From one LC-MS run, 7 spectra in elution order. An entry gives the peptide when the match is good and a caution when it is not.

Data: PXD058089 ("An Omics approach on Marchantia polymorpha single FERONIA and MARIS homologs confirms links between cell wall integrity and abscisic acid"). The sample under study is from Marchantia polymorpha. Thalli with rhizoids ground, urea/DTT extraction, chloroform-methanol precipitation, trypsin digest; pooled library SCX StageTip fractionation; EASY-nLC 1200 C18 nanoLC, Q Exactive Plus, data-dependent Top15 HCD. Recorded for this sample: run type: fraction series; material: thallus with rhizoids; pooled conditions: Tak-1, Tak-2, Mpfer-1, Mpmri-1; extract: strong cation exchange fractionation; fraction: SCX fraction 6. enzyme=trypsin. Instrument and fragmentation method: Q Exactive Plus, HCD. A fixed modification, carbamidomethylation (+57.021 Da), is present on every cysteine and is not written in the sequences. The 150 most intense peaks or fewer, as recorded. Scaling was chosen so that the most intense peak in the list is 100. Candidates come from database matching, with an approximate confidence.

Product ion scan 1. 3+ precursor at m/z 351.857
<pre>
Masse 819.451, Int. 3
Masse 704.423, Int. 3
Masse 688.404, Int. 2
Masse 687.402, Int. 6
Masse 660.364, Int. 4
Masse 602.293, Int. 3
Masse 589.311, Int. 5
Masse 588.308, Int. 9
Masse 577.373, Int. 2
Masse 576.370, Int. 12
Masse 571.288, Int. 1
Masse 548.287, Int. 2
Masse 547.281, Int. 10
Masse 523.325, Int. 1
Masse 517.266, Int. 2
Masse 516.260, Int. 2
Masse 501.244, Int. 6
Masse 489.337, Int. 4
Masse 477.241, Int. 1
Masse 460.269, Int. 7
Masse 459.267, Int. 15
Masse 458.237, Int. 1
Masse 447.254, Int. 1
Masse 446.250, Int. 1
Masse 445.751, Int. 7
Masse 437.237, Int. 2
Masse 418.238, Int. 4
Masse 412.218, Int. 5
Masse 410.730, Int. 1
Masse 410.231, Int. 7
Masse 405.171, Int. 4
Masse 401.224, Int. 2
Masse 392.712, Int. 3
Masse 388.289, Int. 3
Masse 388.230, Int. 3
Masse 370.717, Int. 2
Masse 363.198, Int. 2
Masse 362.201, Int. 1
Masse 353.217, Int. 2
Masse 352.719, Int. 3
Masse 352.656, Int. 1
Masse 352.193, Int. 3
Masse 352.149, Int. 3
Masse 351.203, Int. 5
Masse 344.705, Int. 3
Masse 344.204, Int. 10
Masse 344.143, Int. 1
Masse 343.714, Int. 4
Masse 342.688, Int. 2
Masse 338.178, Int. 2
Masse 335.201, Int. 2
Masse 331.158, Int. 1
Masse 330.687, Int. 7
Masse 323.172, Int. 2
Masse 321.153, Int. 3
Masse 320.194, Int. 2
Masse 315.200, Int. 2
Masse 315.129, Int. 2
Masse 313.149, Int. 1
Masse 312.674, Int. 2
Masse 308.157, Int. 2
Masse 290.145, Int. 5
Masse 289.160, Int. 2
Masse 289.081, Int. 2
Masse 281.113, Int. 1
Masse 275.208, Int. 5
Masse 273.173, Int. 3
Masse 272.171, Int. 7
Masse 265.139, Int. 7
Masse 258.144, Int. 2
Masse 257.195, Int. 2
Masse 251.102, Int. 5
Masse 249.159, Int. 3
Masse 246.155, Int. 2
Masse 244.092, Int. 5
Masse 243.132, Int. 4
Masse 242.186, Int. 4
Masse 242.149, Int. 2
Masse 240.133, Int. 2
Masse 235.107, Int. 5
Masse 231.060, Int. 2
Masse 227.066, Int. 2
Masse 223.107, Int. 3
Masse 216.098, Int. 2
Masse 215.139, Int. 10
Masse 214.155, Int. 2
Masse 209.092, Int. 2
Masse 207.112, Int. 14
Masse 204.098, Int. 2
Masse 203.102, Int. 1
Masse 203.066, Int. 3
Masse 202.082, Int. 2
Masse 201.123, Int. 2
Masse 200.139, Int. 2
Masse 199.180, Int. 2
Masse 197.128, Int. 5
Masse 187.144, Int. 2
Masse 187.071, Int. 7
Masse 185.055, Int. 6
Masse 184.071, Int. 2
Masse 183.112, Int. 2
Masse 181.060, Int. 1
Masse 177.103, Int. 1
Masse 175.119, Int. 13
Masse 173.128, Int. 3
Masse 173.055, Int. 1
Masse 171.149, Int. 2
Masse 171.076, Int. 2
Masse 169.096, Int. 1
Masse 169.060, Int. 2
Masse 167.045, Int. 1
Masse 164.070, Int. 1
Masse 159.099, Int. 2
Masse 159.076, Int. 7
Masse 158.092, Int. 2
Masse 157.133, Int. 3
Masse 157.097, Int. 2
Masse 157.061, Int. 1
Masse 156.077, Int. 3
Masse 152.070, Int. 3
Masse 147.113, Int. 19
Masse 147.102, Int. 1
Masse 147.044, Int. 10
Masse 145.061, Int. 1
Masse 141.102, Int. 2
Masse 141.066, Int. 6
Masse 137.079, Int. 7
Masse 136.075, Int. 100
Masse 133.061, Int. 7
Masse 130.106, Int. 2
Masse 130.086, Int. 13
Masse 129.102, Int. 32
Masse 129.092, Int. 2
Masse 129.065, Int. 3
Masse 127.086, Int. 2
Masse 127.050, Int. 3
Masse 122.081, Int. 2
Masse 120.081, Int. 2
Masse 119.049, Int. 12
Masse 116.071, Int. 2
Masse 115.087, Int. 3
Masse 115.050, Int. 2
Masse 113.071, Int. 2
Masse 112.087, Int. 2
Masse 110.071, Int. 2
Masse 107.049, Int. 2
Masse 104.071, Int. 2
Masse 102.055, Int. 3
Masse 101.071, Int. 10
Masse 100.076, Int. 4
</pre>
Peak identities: immonium E (102.055) | y1-H2O+ (129.102) | y1-NH3+ (130.086) | y1-H2O+ 13C (130.106) | immonium Y (136.075) | immonium Y 13C (137.079) | y1+ (147.113) | a2+ (207.112) | b2+ (235.107) | y2-H2O+ (257.195) | y2+ (275.208) | b5++ (290.145) | y7-H2O++ (401.224) | y7++ (410.231) | y7++ 13C (410.730) | y8-NH3++ (437.237) | y8++ (445.751) | y8++ 13C (446.250) | y7+ (819.451)
Peptide candidates: {"YASKEEAKK": "about even, 50%"}

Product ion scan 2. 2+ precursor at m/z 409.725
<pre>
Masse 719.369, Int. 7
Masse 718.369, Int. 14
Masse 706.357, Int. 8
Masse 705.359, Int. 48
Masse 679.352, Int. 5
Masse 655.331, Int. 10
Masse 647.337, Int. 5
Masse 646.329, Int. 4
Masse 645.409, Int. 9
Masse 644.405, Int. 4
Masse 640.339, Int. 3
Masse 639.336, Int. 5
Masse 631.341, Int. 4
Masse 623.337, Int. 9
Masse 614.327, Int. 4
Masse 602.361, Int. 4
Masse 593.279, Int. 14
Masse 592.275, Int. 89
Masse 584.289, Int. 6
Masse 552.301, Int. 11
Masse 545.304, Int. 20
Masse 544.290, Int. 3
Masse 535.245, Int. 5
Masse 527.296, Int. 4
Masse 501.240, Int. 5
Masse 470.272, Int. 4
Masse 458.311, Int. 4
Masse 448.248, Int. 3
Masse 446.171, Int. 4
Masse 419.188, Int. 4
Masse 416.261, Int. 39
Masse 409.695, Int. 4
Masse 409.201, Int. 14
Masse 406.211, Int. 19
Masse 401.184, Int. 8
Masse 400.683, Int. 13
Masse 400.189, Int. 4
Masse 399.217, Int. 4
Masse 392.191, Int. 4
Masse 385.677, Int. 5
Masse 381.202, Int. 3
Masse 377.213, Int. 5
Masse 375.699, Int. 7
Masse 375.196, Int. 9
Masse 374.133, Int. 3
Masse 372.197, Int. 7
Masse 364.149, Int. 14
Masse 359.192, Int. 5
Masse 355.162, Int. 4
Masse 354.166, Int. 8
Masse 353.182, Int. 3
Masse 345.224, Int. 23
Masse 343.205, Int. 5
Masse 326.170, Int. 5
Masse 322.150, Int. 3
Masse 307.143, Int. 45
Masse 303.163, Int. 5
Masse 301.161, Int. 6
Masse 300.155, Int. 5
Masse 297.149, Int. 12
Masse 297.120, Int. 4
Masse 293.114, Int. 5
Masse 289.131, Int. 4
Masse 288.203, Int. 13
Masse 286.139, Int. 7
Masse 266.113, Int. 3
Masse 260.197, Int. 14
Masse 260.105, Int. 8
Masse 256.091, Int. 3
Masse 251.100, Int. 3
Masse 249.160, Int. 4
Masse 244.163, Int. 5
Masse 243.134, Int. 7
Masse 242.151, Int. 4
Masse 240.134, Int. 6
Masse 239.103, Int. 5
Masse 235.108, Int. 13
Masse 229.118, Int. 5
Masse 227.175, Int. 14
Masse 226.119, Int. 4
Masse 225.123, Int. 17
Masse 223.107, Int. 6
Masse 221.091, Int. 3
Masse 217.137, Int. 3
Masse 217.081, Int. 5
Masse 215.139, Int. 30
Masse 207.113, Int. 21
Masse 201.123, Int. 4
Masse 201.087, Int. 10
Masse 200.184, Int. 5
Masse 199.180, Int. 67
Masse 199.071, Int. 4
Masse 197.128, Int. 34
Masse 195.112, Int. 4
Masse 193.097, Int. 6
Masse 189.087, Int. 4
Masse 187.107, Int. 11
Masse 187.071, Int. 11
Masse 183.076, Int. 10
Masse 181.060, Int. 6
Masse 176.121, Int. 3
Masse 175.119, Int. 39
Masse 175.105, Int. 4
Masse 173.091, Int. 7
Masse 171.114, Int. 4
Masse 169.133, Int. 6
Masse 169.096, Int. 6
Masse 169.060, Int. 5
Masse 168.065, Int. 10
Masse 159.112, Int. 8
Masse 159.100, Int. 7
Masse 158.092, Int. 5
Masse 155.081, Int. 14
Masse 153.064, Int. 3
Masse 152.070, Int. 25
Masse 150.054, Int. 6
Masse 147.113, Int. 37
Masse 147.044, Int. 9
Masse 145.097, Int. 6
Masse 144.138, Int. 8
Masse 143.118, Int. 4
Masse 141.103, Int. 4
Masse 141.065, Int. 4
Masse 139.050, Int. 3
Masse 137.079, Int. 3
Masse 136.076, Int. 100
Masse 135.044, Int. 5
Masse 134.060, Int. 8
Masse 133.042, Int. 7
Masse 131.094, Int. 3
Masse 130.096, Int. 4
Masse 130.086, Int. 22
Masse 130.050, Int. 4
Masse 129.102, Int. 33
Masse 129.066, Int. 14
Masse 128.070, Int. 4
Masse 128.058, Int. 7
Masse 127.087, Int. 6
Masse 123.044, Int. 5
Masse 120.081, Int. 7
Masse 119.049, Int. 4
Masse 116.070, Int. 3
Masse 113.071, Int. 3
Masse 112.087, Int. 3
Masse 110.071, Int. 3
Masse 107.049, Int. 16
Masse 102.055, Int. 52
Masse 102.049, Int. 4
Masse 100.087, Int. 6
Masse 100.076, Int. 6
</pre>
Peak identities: immonium E (102.055) | y1-H2O+ (129.102) | y1-NH3+ (130.086) | immonium C(cam) (133.042) | y1+ (147.113) | a2+ (199.180) | a2+ 13C (200.184) | b2+ (227.175) | int. GEV (286.139) | y2-H2O+ (289.131) | int. LGE (300.155) | y2+ (307.143) | y6++ (353.182) | y3+ (406.211) | int. GEVC (446.171) | y5+ (592.275) | y5+ 13C (593.279) | y6+ (705.359) | y6+ 13C (706.357)
Peptide candidates: {"ILGEVCK": "highly likely, 95%"}

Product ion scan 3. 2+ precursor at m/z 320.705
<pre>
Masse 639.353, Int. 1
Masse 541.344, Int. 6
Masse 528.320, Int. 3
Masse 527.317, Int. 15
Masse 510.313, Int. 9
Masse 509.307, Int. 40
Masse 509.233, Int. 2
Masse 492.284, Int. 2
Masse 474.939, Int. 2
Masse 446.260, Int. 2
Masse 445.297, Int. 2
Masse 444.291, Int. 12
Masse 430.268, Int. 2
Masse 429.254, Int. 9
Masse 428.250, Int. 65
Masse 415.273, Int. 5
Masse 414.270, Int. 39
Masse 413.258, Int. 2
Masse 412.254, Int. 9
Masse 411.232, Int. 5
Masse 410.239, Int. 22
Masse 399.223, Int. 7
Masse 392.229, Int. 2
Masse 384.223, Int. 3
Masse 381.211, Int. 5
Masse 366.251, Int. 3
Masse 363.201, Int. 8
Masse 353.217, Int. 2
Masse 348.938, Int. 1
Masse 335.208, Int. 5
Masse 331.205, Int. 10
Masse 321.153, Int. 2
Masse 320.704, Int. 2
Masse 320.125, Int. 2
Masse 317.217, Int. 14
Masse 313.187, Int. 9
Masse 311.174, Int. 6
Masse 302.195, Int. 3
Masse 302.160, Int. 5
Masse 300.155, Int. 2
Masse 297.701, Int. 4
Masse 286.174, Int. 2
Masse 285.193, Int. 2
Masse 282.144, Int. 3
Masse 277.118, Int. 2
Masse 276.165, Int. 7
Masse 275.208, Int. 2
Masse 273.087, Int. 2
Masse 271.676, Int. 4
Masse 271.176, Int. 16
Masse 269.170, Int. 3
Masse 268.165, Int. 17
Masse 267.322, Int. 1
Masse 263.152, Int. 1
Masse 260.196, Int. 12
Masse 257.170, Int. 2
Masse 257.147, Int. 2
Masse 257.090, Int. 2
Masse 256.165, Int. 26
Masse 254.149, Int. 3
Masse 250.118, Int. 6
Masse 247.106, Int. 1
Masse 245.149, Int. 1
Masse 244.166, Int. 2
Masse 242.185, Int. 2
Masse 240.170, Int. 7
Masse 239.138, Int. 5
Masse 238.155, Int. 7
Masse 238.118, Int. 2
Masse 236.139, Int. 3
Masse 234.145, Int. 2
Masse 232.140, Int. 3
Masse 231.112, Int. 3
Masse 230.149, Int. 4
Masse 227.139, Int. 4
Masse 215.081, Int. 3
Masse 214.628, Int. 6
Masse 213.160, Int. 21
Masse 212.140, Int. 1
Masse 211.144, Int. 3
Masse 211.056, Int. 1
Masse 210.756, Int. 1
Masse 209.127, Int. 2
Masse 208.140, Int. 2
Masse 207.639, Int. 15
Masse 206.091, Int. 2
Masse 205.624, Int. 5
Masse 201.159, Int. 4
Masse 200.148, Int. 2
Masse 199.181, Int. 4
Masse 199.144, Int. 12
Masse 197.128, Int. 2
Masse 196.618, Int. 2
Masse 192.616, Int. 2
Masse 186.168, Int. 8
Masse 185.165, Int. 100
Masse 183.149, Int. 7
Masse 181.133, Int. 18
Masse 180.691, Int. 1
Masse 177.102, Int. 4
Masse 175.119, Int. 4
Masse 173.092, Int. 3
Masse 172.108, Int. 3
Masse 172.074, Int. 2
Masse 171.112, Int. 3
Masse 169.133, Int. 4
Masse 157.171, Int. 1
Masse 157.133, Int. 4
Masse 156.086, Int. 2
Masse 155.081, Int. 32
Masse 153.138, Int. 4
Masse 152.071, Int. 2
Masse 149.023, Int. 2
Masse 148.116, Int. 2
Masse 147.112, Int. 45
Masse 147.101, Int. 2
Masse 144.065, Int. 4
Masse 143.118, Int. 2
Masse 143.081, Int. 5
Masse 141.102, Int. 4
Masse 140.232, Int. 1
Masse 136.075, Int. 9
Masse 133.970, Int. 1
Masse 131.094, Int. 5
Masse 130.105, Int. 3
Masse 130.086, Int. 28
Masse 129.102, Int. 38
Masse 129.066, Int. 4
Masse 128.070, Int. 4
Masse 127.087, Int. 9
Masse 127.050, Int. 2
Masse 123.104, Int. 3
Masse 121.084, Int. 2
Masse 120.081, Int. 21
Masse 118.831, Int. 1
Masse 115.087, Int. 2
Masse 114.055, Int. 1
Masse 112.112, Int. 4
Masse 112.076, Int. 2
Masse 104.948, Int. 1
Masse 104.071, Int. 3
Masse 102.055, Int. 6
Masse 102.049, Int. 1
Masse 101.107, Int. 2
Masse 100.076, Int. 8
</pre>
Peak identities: no assignments
Peptide candidates: not identified

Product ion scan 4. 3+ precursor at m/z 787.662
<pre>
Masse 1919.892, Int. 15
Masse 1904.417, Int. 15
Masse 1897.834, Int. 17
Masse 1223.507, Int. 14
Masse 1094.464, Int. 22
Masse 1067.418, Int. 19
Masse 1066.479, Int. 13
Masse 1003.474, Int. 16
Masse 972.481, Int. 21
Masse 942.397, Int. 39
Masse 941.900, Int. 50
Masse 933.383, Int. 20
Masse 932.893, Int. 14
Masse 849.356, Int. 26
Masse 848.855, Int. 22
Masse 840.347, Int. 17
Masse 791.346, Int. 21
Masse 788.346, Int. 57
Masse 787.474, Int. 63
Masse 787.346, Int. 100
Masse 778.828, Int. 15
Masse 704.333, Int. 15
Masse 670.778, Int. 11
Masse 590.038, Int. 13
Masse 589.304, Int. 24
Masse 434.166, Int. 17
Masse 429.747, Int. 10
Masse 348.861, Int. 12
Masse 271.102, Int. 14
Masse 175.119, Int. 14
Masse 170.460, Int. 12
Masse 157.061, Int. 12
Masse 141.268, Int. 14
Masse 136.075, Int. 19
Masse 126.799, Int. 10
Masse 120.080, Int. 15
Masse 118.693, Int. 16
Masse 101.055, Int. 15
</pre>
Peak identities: no assignments
Peptide candidates: not identified

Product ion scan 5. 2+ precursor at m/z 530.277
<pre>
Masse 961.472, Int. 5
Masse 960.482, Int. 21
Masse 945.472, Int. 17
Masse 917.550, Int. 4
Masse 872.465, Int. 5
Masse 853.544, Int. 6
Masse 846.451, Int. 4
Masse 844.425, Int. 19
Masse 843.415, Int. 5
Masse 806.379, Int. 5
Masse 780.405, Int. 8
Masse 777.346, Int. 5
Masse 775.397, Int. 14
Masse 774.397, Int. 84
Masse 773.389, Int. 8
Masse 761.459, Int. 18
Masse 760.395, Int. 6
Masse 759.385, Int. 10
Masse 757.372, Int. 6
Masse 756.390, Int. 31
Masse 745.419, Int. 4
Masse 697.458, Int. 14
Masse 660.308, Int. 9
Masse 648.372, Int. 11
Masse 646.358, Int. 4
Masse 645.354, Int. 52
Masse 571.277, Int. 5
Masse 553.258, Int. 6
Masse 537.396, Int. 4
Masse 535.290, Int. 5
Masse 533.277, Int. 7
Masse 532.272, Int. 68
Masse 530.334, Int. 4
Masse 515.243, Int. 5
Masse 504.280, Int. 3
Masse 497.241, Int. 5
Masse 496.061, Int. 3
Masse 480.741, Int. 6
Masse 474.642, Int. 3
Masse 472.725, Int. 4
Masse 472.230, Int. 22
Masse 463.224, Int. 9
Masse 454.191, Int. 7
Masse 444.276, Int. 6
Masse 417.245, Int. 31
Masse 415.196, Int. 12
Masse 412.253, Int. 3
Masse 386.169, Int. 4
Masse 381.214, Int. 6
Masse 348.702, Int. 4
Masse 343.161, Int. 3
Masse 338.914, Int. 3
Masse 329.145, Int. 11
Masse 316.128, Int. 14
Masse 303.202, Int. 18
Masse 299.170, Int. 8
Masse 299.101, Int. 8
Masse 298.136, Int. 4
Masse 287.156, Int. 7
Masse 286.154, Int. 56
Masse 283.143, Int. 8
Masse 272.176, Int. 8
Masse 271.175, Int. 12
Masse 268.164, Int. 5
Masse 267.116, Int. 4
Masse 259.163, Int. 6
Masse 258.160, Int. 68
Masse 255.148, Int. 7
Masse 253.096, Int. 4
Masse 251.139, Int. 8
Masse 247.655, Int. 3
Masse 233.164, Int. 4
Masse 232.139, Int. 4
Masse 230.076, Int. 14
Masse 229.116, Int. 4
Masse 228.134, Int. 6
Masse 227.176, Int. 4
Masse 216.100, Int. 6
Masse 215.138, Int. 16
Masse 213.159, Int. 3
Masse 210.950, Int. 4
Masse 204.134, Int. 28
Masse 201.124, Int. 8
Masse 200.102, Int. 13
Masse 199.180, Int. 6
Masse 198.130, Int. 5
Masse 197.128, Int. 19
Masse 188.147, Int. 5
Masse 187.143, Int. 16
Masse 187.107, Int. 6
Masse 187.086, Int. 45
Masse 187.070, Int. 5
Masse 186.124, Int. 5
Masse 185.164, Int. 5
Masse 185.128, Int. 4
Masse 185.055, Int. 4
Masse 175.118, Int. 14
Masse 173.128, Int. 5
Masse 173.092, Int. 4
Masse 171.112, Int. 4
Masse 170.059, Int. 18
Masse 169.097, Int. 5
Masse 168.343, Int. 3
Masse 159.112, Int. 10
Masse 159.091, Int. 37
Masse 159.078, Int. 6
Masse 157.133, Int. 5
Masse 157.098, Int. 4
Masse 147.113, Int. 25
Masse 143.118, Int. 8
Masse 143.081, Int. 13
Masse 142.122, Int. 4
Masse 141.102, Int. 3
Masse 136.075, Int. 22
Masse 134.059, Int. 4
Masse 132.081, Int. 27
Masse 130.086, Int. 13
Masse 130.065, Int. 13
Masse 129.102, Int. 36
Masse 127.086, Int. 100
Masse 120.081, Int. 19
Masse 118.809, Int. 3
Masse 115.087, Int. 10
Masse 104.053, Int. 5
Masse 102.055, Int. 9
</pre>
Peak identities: a1+ (102.055) | y1+ (175.118) | a2+ (258.160) | a2+ 13C (259.163) | y2-NH3+ (271.175) | b2+ (286.154) | b2+ 13C (287.156) | b3+ (415.196) | y3+ (417.245) | y4-NH3+ (515.243) | y4+ (532.272) | y4+ 13C (533.277) | y5+ (645.354) | y5+ 13C (646.358) | y6-H2O+ (756.390) | y6-NH3+ (757.372) | y6+ (774.397) | y6+ 13C (775.397)
Peptide candidates: {"ERELDELR": "about even, 45%"}

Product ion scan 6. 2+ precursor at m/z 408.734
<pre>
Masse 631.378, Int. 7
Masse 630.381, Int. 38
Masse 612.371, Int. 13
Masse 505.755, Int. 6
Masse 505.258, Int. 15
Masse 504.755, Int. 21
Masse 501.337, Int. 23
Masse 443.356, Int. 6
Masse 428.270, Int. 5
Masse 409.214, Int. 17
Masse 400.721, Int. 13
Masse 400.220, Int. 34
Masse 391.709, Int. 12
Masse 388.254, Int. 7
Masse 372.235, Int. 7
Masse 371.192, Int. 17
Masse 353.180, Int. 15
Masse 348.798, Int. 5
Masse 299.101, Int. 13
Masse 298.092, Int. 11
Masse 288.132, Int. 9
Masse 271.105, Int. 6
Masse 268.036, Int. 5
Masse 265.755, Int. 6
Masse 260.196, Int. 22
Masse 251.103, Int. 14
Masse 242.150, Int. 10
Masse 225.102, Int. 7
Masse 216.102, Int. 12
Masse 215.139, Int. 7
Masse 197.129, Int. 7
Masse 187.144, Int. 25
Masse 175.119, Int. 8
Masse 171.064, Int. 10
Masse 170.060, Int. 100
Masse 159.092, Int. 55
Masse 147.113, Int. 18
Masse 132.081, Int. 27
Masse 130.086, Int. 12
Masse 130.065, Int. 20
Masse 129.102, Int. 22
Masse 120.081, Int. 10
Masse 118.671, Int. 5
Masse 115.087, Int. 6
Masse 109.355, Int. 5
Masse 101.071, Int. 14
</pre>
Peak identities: no assignments
Peptide candidates: no confident match

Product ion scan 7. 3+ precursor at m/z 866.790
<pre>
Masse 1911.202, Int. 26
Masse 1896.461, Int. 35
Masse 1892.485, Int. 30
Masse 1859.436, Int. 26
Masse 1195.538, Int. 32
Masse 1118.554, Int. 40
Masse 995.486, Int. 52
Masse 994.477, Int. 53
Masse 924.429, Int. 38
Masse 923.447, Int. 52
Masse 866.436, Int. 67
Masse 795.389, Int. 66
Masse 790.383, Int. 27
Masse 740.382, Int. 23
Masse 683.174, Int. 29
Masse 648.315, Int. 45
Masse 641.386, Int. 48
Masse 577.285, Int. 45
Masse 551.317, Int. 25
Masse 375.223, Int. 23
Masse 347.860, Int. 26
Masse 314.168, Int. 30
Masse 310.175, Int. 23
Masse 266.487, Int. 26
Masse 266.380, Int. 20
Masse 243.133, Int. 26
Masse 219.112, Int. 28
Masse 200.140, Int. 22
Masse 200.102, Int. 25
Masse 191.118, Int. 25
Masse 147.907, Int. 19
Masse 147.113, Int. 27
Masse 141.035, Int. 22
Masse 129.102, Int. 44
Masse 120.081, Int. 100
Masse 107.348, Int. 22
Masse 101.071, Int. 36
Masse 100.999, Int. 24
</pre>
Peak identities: no assignments
Peptide candidates: unidentified